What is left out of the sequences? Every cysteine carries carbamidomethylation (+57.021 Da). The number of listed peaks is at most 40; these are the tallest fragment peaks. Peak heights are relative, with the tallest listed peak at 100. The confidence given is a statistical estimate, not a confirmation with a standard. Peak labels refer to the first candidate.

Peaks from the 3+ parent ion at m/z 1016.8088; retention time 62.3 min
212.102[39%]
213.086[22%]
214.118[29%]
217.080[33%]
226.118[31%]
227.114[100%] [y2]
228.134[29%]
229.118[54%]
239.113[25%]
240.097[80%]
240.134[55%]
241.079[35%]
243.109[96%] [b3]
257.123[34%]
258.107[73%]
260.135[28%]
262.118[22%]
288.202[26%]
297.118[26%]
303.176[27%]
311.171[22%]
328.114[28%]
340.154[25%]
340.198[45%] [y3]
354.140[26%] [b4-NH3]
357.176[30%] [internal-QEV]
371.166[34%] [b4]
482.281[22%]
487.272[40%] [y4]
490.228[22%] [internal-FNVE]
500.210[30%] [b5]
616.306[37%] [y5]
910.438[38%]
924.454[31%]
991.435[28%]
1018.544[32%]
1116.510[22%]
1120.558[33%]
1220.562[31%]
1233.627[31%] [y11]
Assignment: GGQQEVESEEQKEGNSVLSGFNVEFLAH
Reliability: probable
Could also be: none found
Calculated monoisotopic mass: 3047.4108 Da
Mass error: -2.1 ppm
Share of listed intensity explained: 33%
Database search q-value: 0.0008

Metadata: The enzyme used for digestion was trypsin. Fragmented by HCD.